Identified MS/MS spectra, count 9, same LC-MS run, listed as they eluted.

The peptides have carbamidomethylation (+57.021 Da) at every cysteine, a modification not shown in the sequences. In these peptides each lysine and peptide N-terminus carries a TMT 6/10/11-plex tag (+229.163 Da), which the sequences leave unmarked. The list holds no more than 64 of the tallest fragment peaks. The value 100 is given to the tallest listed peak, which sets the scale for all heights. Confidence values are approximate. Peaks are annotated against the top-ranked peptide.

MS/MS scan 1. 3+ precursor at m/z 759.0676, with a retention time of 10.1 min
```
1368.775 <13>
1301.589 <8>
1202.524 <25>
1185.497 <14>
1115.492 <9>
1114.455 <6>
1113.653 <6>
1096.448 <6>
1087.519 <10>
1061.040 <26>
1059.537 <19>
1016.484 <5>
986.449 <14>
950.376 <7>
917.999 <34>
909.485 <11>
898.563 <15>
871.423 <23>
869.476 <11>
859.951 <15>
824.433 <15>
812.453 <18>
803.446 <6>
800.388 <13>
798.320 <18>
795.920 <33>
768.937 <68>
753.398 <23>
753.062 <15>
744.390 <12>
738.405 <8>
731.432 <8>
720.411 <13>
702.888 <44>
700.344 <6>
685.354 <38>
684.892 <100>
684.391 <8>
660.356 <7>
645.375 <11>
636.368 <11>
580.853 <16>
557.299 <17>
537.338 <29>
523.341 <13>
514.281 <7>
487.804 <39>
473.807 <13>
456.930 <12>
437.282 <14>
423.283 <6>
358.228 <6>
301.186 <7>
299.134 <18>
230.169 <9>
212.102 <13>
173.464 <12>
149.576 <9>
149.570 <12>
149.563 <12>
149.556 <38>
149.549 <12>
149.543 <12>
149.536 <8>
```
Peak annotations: 557.299 = y5, 685.354 = y7, 800.388 = y8, 871.423 = y9, 986.449 = y10, 1115.492 = y11, 1202.524 = y12, 1301.589 = y13, 437.282 = b4++, 487.804 = b5++, 537.338 = b6++, 580.853 = b7++, 645.375 = b8++, 702.888 = b9++, 738.405 = b10++, 795.920 = b11++, 824.433 = b12++, 859.951 = b13++, 1185.497 = y12-NH3, 636.368 = b8-H2O++, 753.062 = p-H2O+++, 753.398 = p-NH3+++, 230.169 = intact tag
Candidate: KASQTVSEDADGAPSTPR
Confidence: near certain
Chemical formula: C89[13C]8H161N25[15N]2O35
Monoisotopic mass: 2274.1857 Da
Backbone bonds with an ion: 10 of 17
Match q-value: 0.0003
From protein: HhH-GPD domain-containing protein (CTHT_0063560, G0SEF5)
Location: 33-50

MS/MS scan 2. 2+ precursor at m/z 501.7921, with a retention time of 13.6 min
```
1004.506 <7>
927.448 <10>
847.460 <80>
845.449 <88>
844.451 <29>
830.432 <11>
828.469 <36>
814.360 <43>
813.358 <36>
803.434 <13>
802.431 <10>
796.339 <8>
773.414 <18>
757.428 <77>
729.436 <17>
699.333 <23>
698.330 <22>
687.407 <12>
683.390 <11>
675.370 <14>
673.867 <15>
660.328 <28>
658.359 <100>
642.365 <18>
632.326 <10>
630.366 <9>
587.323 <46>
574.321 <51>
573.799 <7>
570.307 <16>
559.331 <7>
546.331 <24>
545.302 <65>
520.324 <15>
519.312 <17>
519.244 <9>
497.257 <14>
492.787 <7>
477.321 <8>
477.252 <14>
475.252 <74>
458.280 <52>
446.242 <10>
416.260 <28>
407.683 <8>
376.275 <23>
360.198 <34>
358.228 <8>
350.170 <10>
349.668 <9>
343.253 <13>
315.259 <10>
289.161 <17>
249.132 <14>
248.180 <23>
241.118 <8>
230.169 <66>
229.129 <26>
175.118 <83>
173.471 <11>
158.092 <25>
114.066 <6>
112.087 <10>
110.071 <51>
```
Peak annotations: 175.118 = y1, 416.260 = y4, 545.302 = y5, 660.328 = y6, 343.253 = b1, 458.280 = b2, 587.323 = b3, 658.359 = b4, 757.428 = b5, 828.469 = b6, 158.092 = y1-NH3, 229.129 = y2-NH3, 315.259 = a1, 559.331 = a3, 630.366 = a4, 729.436 = a5, 492.787 = p-H2O++, 112.087 = immonium R-NH3, 230.169 = intact tag
Candidate: LDEAVAR
Confidence: near certain
Chemical formula: C40[13C]4H76N11[15N]O14
Monoisotopic mass: 1001.5708 Da
Backbone bonds with an ion: 6 of 6
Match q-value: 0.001
From protein: Alanine--tRNA ligase (ALA1, G0SF58)
Location: 1085-1091

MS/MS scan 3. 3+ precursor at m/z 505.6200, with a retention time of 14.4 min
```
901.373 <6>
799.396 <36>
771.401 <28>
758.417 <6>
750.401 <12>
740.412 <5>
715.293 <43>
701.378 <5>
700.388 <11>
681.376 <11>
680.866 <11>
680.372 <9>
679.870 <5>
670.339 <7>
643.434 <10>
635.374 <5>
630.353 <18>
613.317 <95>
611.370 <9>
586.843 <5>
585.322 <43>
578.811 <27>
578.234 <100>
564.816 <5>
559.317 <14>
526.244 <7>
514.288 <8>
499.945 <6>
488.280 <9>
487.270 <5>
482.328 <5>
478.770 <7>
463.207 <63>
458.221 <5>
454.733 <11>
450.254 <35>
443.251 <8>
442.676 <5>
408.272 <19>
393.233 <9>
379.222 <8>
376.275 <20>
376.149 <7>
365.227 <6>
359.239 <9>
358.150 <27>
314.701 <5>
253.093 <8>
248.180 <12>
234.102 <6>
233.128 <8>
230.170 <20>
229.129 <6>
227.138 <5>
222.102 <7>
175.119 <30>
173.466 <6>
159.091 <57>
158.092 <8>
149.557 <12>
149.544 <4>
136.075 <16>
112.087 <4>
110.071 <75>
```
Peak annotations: 175.119 = y1, 359.239 = y3, 488.280 = y4, 559.317 = y5, 630.353 = y6, 758.417 = y7, 314.701 = b3++, 379.222 = b4++, 443.251 = b5++, 478.770 = b6++, 514.288 = b7++, 578.811 = b8++, 158.092 = y1-NH3, 482.328 = b2-NH3, 611.370 = b3-NH3, 740.412 = b4-NH3, 499.945 = p-NH3+++, 112.087 = immonium R-NH3, 230.170 = intact tag
Candidate: RIEEQAAEAIR
Confidence: near certain
Chemical formula: C61[13C]4H112N19[15N]O21
Monoisotopic mass: 1513.8415 Da
Backbone bonds with an ion: 7 of 10
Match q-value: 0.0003
From protein: Pre-mRNA-splicing factor CWC2 (CTHT_0028670, G0S7S7)
Location: 264-274
Probably mixed in: YGYWHDGCAR (3+), giving 450.254 = b2, 463.207 = y4, 578.234 = y5, 613.317 = b3, 715.293 = y6, 799.396 = b4, 901.373 = y7

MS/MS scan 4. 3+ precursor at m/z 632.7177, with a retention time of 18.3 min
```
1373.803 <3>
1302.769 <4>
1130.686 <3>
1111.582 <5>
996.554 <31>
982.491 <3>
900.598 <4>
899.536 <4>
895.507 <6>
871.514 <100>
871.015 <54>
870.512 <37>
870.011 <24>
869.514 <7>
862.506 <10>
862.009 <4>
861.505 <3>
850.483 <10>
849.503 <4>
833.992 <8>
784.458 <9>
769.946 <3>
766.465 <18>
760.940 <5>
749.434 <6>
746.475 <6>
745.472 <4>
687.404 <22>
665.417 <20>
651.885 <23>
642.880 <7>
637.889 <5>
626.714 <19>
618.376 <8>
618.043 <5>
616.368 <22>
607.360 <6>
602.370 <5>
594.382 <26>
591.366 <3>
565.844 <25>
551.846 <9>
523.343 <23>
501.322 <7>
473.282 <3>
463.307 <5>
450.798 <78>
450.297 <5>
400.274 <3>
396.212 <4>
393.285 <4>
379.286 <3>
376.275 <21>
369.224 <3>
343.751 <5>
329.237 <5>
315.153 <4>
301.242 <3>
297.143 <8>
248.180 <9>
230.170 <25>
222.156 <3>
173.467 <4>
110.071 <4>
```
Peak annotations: 376.275 = y1, 523.343 = y2, 594.382 = y3, 665.417 = y4, 766.465 = y5, 895.507 = y6, 996.554 = y7, 1111.582 = y8, 784.458 = y10++, 329.237 = b1, 343.751 = b2++, 393.285 = b3++, 900.598 = b4, 450.798 = b4++, 501.322 = b5++, 1130.686 = b6, 565.844 = b6++, 616.368 = b7++, 1302.769 = b8, 651.885 = b8++, 1373.803 = b9, 687.404 = b9++, 760.940 = b10++, 749.434 = y5-NH3, 607.360 = b7-H2O++, 642.880 = b8-H2O++, 301.242 = a1, 626.714 = p-H2O+++, 230.170 = intact tag
Candidate: VKVDTETAAFK
Confidence: near certain
Chemical formula: C78[13C]12H149N16[15N]3O24
Monoisotopic mass: 1895.1336 Da
Backbone bonds with an ion: 10 of 10
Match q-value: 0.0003
From protein: Band 7 domain-containing protein (CTHT_0019930, G0S372)
Location: 418-428

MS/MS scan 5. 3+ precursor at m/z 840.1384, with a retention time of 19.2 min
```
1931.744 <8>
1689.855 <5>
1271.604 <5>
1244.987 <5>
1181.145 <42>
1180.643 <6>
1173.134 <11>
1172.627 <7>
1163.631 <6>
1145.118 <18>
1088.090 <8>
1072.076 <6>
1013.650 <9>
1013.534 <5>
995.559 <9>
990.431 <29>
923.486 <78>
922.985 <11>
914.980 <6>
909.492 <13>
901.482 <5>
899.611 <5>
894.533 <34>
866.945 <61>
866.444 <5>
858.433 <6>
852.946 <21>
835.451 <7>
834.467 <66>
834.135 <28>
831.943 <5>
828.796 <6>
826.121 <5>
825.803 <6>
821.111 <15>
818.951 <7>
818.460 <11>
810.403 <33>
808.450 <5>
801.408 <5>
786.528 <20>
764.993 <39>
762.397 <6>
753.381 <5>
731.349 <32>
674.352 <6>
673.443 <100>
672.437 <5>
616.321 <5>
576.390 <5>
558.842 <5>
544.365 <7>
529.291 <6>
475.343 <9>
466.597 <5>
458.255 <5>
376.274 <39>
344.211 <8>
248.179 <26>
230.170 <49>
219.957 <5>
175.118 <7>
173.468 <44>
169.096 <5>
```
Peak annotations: 376.274 = y1, 475.343 = y2, 576.390 = y3, 673.443 = y4, 786.528 = y5, 899.611 = y6, 1013.650 = y7, 764.993 = y10++, 894.533 = y13++, 995.559 = y15++, 344.211 = b1, 458.255 = b2, 529.291 = b3, 616.321 = b4, 731.349 = b5, 990.431 = b8, 674.352 = b9++, 753.381 = b11++, 810.403 = b12++, 866.945 = b13++, 923.486 = b14++, 1072.076 = b17++, 858.433 = b13-NH3++, 914.980 = b14-NH3++, 1013.534 = b16-H2O++, 834.135 = p-H2O+++, 834.467 = p-NH3+++, 230.170 = intact tag
Candidate: NNASDGSDKGTNLLPTVK
Confidence: near certain
Chemical formula: C99[13C]12H187N26[15N]3O36
Monoisotopic mass: 2517.4007 Da
Backbone bonds with an ion: 14 of 17
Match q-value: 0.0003
From protein: Calcium/calmodulin dependent protein kinase-like protein (CTHT_0016150, G0S266)
Location: 287-304

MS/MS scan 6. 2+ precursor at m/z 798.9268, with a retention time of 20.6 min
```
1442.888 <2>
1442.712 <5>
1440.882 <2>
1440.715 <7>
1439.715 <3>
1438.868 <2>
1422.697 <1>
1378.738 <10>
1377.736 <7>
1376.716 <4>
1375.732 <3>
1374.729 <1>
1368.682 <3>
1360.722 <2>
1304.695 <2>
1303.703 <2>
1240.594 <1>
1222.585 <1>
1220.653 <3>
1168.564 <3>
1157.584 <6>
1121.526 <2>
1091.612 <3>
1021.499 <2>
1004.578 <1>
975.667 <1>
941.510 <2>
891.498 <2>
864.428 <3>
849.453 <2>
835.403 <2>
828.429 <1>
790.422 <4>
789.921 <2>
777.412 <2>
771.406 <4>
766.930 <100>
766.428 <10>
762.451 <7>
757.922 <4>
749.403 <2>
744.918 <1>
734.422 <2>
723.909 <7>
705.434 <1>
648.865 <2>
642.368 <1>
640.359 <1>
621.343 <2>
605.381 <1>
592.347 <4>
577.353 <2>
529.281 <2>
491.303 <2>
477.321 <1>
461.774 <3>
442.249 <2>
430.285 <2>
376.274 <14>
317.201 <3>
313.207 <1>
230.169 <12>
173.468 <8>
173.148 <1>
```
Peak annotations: 376.274 = y1, 491.303 = y2, 592.347 = y3, 705.434 = y4, 762.451 = y5, 891.498 = y6, 1004.578 = y7, 1091.612 = y8, 1220.653 = y9, 835.403 = b5, 442.249 = b2-CH4SO, 529.281 = b3-CH4SO, 642.368 = b4-CH4SO, 771.406 = b5-CH4SO, 828.429 = b6-CH4SO, 941.510 = b7-CH4SO, 1157.584 = b9-CH4SO, 766.930 = p-CH4SO++, 789.921 = p-H2O++, 790.422 = p-NH3++, 230.169 = intact tag
Candidate: M(+15.99)ESLEGLTDK
Confidence: very likely
Chemical formula: C62[13C]8H119N13[15N]2O24S
Monoisotopic mass: 1595.8482 Da
Backbone bonds with an ion: 9 of 9
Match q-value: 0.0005
From protein: NADH dehydrogenase-like protein (CTHT_0014320, G0S1P3)
Location: 72-81
Probably mixed in: SIFGDDEQTK (2+), giving 430.285 = b2, 477.321 = y2, 577.353 = b3, 605.381 = y3, 734.422 = y4, 749.403 = b5, 849.453 = y5, 864.428 = b6, 1021.499 = y7, 1121.526 = b8, 1168.564 = y8

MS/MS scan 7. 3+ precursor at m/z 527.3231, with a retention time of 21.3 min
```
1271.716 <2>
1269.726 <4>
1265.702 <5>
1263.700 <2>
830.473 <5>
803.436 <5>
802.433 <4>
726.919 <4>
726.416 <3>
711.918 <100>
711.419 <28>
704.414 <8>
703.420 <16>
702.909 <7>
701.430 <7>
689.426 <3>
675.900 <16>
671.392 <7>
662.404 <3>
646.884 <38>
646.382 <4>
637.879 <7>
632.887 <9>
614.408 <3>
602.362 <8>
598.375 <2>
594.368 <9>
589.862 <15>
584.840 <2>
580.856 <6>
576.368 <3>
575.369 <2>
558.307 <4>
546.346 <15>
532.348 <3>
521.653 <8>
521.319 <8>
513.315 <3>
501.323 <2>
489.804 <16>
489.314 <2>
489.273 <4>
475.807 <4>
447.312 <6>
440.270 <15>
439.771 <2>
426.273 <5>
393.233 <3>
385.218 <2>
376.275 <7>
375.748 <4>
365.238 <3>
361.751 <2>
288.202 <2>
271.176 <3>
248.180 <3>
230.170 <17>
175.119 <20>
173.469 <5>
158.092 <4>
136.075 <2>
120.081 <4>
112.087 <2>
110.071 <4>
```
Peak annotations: 175.119 = y1, 288.202 = y2, 489.273 = y4, 602.362 = y5, 701.430 = y6, 830.473 = y7, 594.368 = y8++, 393.233 = b1, 375.748 = b2++, 440.270 = b3++, 489.804 = b4++, 546.346 = b5++, 589.862 = b6++, 646.884 = b7++, 703.420 = b8++, 158.092 = y1-NH3, 271.176 = y2-NH3, 385.218 = y3-NH3, 580.856 = b6-H2O++, 637.879 = b7-H2O++, 365.238 = a1, 521.319 = p-H2O+++, 112.087 = immonium R-NH3, 136.075 = immonium Y, 230.170 = intact tag, 521.653 = p-H2O+++ isotope
Candidate: YKEVLSNLR
Confidence: near certain
Chemical formula: C66[13C]8H124N16[15N]2O19
Monoisotopic mass: 1578.9499 Da
Backbone bonds with an ion: 8 of 8
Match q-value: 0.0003
From protein: Exportin-1 C-terminal domain-containing protein (CTHT_0002400, G0RZB7)
Location: 372-380

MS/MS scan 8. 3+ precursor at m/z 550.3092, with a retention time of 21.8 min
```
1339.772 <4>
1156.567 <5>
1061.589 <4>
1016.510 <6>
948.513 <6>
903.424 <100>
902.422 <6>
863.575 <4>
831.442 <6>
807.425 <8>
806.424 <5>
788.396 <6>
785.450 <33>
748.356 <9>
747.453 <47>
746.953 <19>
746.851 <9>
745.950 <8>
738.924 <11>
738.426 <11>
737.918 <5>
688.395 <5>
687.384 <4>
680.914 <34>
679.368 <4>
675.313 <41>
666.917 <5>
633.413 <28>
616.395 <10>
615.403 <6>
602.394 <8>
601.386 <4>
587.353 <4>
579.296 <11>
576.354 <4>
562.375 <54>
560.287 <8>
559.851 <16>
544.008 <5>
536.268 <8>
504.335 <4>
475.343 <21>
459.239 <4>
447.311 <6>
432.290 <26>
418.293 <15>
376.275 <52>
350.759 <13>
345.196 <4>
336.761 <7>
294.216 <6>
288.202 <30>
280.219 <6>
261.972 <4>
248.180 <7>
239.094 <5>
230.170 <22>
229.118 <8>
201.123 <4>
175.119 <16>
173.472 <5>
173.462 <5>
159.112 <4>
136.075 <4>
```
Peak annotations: 376.275 = y1, 475.343 = y2, 562.375 = y3, 633.413 = y4, 345.196 = b1, 459.239 = b2, 560.287 = b3, 675.313 = b4, 788.396 = b5, 903.424 = b6, 1016.510 = b7, 615.403 = y4-H2O, 1156.567 = b9-H2O, 201.123 = DL-CO internal, 229.118 = DL internal, 230.170 = intact tag
Candidate: DNTDLDLASVK
Confidence: near certain
Chemical formula: C65[13C]8H123N15[15N]2O25
Monoisotopic mass: 1647.9085 Da
Backbone bonds with an ion: 10 of 10
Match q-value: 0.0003
From protein: Sulfite reductase [NADPH] subunit beta (CTHT_0039450, G0S4A2)
Location: 867-877

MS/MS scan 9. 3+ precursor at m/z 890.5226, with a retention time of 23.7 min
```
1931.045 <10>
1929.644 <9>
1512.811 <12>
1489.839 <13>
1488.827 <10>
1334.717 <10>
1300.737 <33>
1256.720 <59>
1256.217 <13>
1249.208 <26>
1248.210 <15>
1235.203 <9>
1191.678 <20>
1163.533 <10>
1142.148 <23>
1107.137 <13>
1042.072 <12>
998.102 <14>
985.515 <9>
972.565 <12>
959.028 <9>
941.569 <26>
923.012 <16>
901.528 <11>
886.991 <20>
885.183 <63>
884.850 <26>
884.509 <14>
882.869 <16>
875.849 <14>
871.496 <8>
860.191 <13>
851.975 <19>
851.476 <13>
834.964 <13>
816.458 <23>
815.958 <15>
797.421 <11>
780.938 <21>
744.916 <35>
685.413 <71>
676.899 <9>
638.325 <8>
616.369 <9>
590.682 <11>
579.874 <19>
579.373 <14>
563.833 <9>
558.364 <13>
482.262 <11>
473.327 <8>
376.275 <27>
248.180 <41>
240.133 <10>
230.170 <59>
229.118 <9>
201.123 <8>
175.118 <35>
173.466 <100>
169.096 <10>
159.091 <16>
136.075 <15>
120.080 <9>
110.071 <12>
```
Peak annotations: 175.118 = y1, 901.528 = y8, 972.565 = y9, 1300.737 = y12, 1512.811 = y14, 834.964 = y15++, 1042.072 = y19++, 579.373 = b6++, 685.413 = b8++, 941.569 = b13++, 998.102 = b14++, 1142.148 = b17++, 1191.678 = b18++, 676.899 = b8-NH3++, 884.509 = p-H2O+++, 884.850 = p-NH3+++, 230.170 = intact tag, 579.874 = b6++ isotope, 885.183 = p-NH3+++ isotope
Candidate: KLTAERPDTNLAIICGAVIR
Confidence: near certain
Chemical formula: C111[13C]8H207N31[15N]2O33S
Monoisotopic mass: 2668.5464 Da
Backbone bonds with an ion: 11 of 19
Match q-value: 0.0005
From protein: Acetyl-CoA carboxylase-like protein (CTHT_0021690, G0S3L5)
Location: 567-586

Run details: Sample source (organism): Thermochaetoides thermophila. Experimental condition: strain: CGMCC 3.17990; material: mycelium; medium: CCM medium; time: 3 days growth; temperature: 30, 50 and 55 °C mixed in one TMT set; fraction: 8. Enzyme used for proteolysis: trypsin. Mass spectrometer: Q Exactive Plus. Fragmentation method: HCD.